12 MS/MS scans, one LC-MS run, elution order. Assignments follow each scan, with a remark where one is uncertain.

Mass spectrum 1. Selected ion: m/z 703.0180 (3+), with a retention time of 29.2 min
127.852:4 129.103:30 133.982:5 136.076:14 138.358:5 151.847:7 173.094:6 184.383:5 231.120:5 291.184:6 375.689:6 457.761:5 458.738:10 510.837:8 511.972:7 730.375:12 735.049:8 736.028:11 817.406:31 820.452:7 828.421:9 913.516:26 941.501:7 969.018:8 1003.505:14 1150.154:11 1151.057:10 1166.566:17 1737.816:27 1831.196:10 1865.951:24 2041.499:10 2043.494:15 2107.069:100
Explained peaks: y2 +GP = 173.094, y7 = 730.375, y8 +S = 817.406, y9 2+ +V = 458.738, y10 +S = 1003.505, y11 +Y = 1166.566, y17 = 1737.816, y18 +K = 1865.951, b8 = 828.421, b9 +I = 941.501, a9 = 913.516, p = 2107.069, imm Y = 136.076
Best match: (ac)-AKKSAENGIYSVSGDEKKGP (confidence 0.90)
Elemental formula: C90H147N25O33
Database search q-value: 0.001
Source protein: Sodium- and chloride-dependent creatine transporter 1 (SLC6A8, P48029)
Stretches of unproven order: A1-K2, S4-G8, G14-K18, G19-P20

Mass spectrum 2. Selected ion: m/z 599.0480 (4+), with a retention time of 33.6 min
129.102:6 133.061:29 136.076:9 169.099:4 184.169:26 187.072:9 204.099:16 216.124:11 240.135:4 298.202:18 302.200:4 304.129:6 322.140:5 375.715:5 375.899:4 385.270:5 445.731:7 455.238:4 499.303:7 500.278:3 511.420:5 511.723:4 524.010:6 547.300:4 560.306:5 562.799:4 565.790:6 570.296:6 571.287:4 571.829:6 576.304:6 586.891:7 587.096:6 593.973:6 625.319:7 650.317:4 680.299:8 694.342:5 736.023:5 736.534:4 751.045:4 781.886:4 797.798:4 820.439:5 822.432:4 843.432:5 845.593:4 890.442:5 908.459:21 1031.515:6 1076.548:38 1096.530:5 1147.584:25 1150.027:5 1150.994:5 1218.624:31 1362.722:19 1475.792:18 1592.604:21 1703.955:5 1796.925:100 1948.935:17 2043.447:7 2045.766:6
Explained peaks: y1 +N = 133.061, y2 +A = 204.099, b9 = 908.459, b11 +PA = 1076.548, b12 +A = 1147.584, b13 +A = 1218.624, b17 2+ = 781.886, b20 +KEE = 1948.935, b20 3+ = 650.317, b21 2+ +L = 1031.515, y2-NH3 = 187.072, b9-H2O = 890.442, b9-H2O 2+ = 445.731, internal-PAA = 240.135
Best match: HVKVNGDASPAAAESGAKEELQAN (confidence 0.90)
Elemental formula: C99H161N31O38
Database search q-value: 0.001
Source protein: Myristoylated alanine-rich C-kinase substrate (MARCKS, P29966)
Stretches of unproven order: H1-S9, P10-A11, E14-A17, K18-E20

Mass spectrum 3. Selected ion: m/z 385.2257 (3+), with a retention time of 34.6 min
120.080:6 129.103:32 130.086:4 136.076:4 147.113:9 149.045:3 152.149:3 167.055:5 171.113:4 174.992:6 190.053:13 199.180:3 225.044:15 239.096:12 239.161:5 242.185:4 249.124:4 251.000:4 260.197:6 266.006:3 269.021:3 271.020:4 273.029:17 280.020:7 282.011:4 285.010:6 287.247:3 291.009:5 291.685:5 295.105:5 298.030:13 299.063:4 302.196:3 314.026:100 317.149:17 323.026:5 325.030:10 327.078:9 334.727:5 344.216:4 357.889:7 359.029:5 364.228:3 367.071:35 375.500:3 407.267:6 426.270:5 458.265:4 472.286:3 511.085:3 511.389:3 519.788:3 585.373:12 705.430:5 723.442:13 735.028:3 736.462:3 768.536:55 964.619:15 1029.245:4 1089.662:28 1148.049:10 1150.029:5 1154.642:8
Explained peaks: y1 +K = 147.113, y2 +L = 260.197, y3 +F = 407.267, y6 +SKT = 723.442, y7 2+ +K = 426.270, y8 +L = 964.619, b1 +(ac)-M(ox) = 190.053, y1-H2O = 129.103, y1-NH3 = 130.086, y2-H2O = 242.185, y6-H2O = 705.430, imm F = 120.080
Best match: (ac)-M(ox)LKSKTFLK (confidence 0.90)
Elemental formula: C53H92N12O14S
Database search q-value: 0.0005
Source protein: Exosome complex exonuclease RRP44 (DIS3, Q9Y2L1)
Stretches of unproven order: S4-T6

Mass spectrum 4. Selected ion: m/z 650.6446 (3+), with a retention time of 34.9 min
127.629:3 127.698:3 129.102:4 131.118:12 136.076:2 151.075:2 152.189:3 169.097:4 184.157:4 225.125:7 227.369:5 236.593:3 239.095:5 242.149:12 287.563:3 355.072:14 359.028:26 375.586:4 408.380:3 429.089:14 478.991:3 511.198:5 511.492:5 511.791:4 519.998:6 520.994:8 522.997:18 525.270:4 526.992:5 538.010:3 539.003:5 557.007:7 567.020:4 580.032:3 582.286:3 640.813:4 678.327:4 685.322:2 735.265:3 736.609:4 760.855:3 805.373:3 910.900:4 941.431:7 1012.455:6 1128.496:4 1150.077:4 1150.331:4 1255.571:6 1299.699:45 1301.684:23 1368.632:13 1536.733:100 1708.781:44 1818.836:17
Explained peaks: y8 = 941.431, y9 +A = 1012.455, y11 +QD = 1255.571, y12 +L = 1368.632, y14 +PA = 1536.733, y16 +GD = 1708.781, b2 +LQ = 242.149, b6 = 582.286, y17-H2O = 1818.836, b2-NH3 = 225.125, internal-PA = 169.097, imm Y = 136.076
Best match: LQGDPALQDAGDSSRKEY (confidence 0.90)
Elemental formula: C81H128N24O32
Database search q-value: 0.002
Source protein: Glycophorin-C (GYPC, P04921)
Stretches of unproven order: L1-Q2, G3-D4, P5-A6, Q8-D9, G11-Y18

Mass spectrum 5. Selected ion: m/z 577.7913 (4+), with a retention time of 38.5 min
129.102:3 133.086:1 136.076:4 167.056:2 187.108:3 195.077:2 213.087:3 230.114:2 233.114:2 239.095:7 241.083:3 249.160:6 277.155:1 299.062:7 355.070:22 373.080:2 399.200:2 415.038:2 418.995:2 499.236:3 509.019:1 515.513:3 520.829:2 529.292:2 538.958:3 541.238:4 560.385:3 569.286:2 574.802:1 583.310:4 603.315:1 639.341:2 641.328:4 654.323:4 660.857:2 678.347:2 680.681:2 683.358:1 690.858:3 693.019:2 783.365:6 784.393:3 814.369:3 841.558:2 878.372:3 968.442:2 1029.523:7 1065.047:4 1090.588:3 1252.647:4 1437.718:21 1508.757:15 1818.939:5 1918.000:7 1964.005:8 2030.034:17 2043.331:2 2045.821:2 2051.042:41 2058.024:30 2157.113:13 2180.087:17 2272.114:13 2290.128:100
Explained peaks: y2 +VD = 233.114, y9 2+ = 583.310, y10 +S = 1252.647, y12 2+ +GA = 690.858, y13 +G = 1437.718, y14 +A = 1508.757, y18 = 1964.005, y19 +S = 2051.042, y20 +E = 2180.087, y9-NH3 2+ = 574.802, b2-NH3 = 241.083, b5-NH3 = 541.238, b6-NH3 = 654.323, b7-NH3 = 783.365, b10-NH3 = 968.442, b19-H2O = 2058.024, b19-H2O 2+ = 1029.523, b20-H2O = 2157.113, a2 = 230.114
Best match: QESGRLEAGGASPKLRWDHVD (confidence 0.90)
Elemental formula: C98H154N32O33
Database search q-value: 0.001
Source protein: Uncharacterized protein C6orf47 (C6orf47, O95873)
Stretches of unproven order: G4-E7, G10-A11, P13-H19, V20-D21

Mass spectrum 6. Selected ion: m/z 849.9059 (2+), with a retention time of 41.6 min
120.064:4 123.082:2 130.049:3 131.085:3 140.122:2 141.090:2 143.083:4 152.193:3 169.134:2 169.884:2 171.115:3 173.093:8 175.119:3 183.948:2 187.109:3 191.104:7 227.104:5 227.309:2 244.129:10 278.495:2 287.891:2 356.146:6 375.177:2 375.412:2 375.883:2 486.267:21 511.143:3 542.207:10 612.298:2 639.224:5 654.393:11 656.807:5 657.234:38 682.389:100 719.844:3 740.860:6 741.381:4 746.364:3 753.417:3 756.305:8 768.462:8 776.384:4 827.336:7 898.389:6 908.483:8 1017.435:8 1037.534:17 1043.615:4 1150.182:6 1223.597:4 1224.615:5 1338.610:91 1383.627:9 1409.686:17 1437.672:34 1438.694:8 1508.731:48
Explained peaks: y1 +T = 120.064, y2 +A = 191.104, y10 = 1017.435, b4 = 486.267, b6 +PV = 682.389, b8 +PE = 908.483, b9 +E = 1037.534, b11 +GE = 1223.597, b11 2+ = 612.298, b12 +D = 1338.610, b13 +V = 1437.672, b14 +A = 1508.731, y2-H2O = 173.093, y3-H2O = 244.129, b14-NH3 2+ = 746.364, a6 = 654.393, a13 = 1409.686, internal-AA = 143.083, internal-PE = 227.104, internal-PEE = 356.146, internal-PEEGE = 542.207, internal-PEEGED = 657.234
Best match: LRTDPVPEEGEDVAAT (confidence 0.99)
Elemental formula: C71H115N19O29
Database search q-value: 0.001
Source protein: Tumor protein D52 (TPD52, P55327)
Stretches of unproven order: L1-D4, P5-V6, P7-E8, G10-E11

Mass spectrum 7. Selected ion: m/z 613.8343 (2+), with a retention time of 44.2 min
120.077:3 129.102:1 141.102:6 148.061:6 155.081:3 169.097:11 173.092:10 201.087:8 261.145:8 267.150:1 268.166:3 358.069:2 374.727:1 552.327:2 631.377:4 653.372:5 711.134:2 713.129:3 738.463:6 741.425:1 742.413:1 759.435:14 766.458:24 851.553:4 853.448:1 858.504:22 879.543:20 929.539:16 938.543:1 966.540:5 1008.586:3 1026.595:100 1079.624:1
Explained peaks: y1 +E = 148.061, y2 +L = 261.145, y5 +RTL = 631.377, y6 +Q = 759.435, y7 +V = 858.504, y8 +A = 929.539, y9 +P = 1026.595, b2 +AE = 201.087, b8 = 853.448, b9 +L = 966.540, b10 +L = 1079.624, y6-H2O = 741.425, y6-NH3 = 742.413, y9-H2O = 1008.586, a2 = 173.092, a9 = 938.543, internal-PA-CO = 141.102, internal-PA = 169.097, internal-PAV = 268.166, internal-PAVQR = 552.327, internal-PAVQRT = 653.372
Best match: AEPAVQRTLLE (confidence 0.99)
Elemental formula: C53H91N15O18
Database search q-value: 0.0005
Source protein: CD99 antigen (CD99, P14209)
Stretches of unproven order: A1-E2, R7-T8

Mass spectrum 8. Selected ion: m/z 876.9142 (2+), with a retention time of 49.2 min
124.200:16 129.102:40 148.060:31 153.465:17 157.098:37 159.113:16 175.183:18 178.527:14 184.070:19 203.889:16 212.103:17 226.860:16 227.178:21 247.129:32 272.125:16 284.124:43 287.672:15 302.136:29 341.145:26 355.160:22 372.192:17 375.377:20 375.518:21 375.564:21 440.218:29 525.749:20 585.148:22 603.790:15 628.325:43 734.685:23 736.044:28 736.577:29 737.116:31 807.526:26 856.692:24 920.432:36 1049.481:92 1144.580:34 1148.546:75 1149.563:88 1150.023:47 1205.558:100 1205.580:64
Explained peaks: y1 +E = 148.060, y2 +V = 247.129, b6 = 628.325, b8 +YE = 920.432, b9 +E = 1049.481, b10 +V = 1148.546, b11 +G = 1205.558, internal-GVD = 272.125, internal-VDS-H2O = 284.124, internal-VDS = 302.136
Best match: AALEKDYEEVGVDSVE (confidence 0.90)
Elemental formula: C75H117N17O31
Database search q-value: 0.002
Stretches of unproven order: A1-D6, Y7-E8, V12-S14

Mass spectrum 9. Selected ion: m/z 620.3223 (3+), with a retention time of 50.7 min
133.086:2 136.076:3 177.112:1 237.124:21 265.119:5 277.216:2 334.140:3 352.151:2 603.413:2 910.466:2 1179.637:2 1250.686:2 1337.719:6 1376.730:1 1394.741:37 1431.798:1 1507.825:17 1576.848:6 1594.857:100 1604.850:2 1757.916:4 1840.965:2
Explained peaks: y8 = 910.466, y11 +ALR = 1250.686, y12 +S = 1337.719, y13 +G = 1394.741, y14 +L = 1507.825, y15 +S = 1594.857, y16 +Y = 1757.916, b2 +TY = 265.119, b3 +S = 352.151, y13-H2O = 1376.730, y15-H2O = 1576.848, b3-H2O = 334.140, a2 = 237.124, imm Y = 136.076
Best match: TYSLGSALRPSTSRSLY (confidence 0.99)
Elemental formula: C81H131N23O27
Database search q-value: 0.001
Source protein: Vimentin (VIM, P08670)
Stretches of unproven order: A7-R9, P10-Y17

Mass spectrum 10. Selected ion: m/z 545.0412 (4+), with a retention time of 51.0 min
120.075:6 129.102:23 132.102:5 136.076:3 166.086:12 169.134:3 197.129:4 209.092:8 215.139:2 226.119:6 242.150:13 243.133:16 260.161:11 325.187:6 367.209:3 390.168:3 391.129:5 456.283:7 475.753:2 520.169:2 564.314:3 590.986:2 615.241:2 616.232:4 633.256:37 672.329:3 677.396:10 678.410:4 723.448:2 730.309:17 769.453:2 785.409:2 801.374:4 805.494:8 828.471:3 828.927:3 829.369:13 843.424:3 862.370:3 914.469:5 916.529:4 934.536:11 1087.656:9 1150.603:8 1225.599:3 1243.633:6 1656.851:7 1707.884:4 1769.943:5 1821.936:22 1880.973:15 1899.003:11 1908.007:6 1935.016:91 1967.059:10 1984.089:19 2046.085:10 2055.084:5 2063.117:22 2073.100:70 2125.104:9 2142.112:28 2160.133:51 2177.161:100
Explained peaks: y1 +F = 166.086, y4 +REI = 564.314, y5 +L = 677.396, y6 +K = 805.494, y7 +E = 934.536, y9 +SE = 1150.603, y15 = 1821.936, y16 +I = 1935.016, y17 +K = 2063.117, b7 = 843.424, b8 +A = 914.469, b11 +ISE = 1243.633, b15 = 1769.943, b16 +E = 1899.003, y7-H2O = 916.529, y17-NH3 = 2046.085, b2-NH3 = 226.119, b16-H2O = 1880.973, p = 2177.161
Best match: NKIDRTDAISEEKLREIF (confidence 0.99)
Elemental formula: C94H157N27O32
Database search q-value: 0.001
Source protein: Small COPII coat GTPase SAR1A (SAR1A, Q9NR31)
Stretches of unproven order: D4-D7, S10-E11
Likely co-fragmented peptide: IEM(ox)NEPVQL [z=2] - y1 = 132.102, b2 = 243.133, y2 = 260.161, b3 = 390.168, y4 = 456.283, b5 = 633.256, b6 = 730.309

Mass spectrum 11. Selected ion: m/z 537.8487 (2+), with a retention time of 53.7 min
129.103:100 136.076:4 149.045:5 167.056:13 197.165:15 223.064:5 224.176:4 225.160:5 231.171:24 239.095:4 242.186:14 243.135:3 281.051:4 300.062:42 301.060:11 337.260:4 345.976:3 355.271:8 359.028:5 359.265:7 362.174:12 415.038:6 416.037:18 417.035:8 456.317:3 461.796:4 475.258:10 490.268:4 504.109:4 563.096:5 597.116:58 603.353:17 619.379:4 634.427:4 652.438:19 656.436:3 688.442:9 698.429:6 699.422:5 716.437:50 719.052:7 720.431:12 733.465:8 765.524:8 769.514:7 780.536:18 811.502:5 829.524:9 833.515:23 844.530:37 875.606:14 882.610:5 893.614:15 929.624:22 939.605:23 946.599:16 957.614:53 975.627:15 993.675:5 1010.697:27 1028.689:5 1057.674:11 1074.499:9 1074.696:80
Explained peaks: y2 +VL = 231.171, y3 +K = 359.265, y5 +PY = 619.379, y6 +T = 720.431, y7 +L = 833.515, b2 +LK = 242.186, b3 +L = 355.271, b4 +T = 456.317, b6 +PY = 716.437, b7 +K = 844.530, b2-H2O = 224.176, b2-NH3 = 225.160, b3-H2O = 337.260, b6-H2O = 698.429, a6 = 688.442, p = 1074.696, internal-TPY = 362.174, internal-LTPY = 475.258, internal-TPYK = 490.268, imm Y = 136.076
Best match: LKLTPYKVL (confidence 0.65); or KLLTPYKVL (confidence 0.35)
Two adjacent residues could be the other way round.

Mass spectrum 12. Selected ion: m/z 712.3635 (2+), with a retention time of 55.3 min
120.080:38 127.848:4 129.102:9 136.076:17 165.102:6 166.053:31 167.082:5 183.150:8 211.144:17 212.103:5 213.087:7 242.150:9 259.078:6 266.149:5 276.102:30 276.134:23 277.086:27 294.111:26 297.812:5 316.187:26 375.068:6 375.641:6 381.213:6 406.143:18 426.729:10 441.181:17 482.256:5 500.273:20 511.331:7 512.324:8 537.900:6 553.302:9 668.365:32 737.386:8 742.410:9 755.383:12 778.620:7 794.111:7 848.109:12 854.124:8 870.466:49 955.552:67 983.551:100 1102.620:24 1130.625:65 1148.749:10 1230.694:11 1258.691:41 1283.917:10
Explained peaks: y1 +M(ox) = 166.053, y2 +Q = 294.111, y3 +F = 441.181, b4 = 512.324, b6 +ET = 742.410, b7 +Q = 870.466, b8 +I = 983.551, b9 +F = 1130.625, b10 +Q = 1258.691, y2-H2O = 276.102, y2-NH3 = 277.086, b7-H2O 2+ = 426.729, a8 = 955.552, a9 = 1102.620, internal-QI = 242.150, internal-FQ = 276.134, imm F = 120.080
Best match: RLIEETQIFQM(ox) (confidence 0.99)
Elemental formula: C62H102N16O20S
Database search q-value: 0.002
Source protein: Coiled-coil domain-containing protein 102B (CCDC102B, Q68D86)
Stretches of unproven order: R1-E4, E5-T6

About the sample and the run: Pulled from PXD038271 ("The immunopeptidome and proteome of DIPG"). The sample analysed here came from Homo sapiens. Recorded for this sample: strain: SU-DIPG35; material: cultured cells; health: diffuse intrinsic pontine glioma; medium: tumor stem medium; extract: HLA-A2 peptide pull-down (BB7.2); method: Q Exactive Plus, nanoLC-MS/MS DDA. Take into account that no protease digestion was applied to these peptides.